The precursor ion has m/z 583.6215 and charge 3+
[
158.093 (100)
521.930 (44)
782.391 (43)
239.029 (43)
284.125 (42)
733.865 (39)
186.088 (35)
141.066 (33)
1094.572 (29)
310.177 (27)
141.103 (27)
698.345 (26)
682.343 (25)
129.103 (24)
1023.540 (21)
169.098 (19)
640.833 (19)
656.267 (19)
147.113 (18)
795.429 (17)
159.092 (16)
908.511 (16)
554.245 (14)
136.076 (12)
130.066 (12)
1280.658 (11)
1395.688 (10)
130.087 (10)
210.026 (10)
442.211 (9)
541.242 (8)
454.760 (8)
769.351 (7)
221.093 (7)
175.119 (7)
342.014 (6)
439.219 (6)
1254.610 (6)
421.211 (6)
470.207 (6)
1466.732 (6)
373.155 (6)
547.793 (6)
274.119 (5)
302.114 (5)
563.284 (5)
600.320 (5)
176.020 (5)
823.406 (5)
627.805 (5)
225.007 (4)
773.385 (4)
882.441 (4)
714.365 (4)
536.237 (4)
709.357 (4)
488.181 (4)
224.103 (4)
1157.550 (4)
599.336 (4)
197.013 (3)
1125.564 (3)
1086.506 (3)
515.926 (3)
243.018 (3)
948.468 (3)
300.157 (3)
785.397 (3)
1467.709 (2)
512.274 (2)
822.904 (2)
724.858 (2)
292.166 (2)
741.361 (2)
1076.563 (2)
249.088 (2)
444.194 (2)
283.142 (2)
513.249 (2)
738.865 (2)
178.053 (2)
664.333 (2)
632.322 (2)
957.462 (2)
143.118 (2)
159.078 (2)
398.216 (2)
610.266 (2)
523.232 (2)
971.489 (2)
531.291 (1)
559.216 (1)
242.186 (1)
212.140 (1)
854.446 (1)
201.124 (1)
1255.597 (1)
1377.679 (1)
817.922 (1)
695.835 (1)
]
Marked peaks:
- y1+, 147.113
- y2+, 310.177
- y3+, 439.219
- y4+, 554.245
- y5+, 682.343
- y6+, 795.429
- y6++, 398.216
- y7+, 908.511
- y7++, 454.760
- y8+, 1023.540
- y8++, 512.274
- y9+, 1094.572
- y9++, 547.793
- y10+, 1280.658
- y10++, 640.833
- y11+, 1395.688
- y11++, 698.345
- y12+, 1466.732
- y12++, 733.865
- y13++, 782.391
- y13+++, 521.930
- b2+, 186.088
- b3+, 283.142
- y1-H2O+, 129.103
- y1-NH3+, 130.087
- y2-H2O+, 292.166
- y3-H2O+, 421.211
- y4-H2O+, 536.237
- y5-H2O+, 664.333
- y9-H2O+, 1076.563
- y10-NH3++, 632.322
- y11-H2O+, 1377.679
- y12-H2O++, 724.858
- y13-H2O++, 773.385
- a2+, 158.093
- int(AP-CO), 141.103
- int(AP), 169.098
- int(LK), 242.186
- int(DW-CO), 274.119
- int(PAD), 284.125
- int(ADL), 300.157
- int(DW), 302.114
- int(ADW), 373.155
- int(PADW), 470.207
- int(DWAD), 488.181
- int(PADWA), 541.242
- int(PADWAD), 656.267
- imm Y, 136.076
- imm W, 159.092
Hits: {"NAPADWADLLKDEYK": 0.99}
Formula: C79H117N19O26
Theoretical neutral mass: 1747.8417 Da
Precursor mass error: +0.5 ppm
Share of listed intensity explained: 75%
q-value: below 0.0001
Measured neutral mass: 1747.843 Da
Residues whose order the peaks leave open: N1-A2

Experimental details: Digestion: trypsin. Mass spectrometer: Q Exactive.